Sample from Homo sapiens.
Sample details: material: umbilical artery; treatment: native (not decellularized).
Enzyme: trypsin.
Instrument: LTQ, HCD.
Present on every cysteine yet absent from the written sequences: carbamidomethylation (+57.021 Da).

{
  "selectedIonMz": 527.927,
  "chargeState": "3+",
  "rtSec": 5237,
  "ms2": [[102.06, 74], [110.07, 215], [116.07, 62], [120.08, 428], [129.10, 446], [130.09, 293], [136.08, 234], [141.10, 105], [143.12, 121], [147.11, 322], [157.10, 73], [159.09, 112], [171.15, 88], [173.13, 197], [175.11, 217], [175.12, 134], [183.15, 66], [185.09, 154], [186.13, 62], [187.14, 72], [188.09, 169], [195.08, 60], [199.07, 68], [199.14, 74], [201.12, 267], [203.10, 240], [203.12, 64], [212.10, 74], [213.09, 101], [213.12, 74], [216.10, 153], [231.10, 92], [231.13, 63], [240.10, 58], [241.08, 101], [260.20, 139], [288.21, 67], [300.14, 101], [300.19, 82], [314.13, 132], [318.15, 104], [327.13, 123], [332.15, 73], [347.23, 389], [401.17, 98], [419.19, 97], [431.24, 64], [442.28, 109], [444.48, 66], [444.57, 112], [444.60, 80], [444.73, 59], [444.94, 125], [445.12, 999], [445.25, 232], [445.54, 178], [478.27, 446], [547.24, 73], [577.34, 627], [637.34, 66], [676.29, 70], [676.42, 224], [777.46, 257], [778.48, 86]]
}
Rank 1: TTESQEETVVMSLK - near certain, 99%
Modifications: none
Elemental formula: C65H112N16O27S
Explained intensity: 42%
Organism: Homo sapiens
Precursor neutral mass: 1580.759 Da
Annotated peaks: 147.11 y1 +K; 260.20 y2 +L; 347.23 y3 +S; 478.27 y4 +M; 577.34 y5 +V; 777.46 y7 +TV; 203.10 b2 +TT; 332.15 b3 +E; 547.24 b5 +SQ; 129.10 y1-H2O; 130.09 y1-NH3; 185.09 b2-H2O; 314.13 b3-H2O; 401.17 b4-H2O; 175.11 a2; 300.14 internal VMS-H2O; 300.19 internal TVV; 318.15 internal VMS; 431.24 internal TVVM; 102.06 Imm-E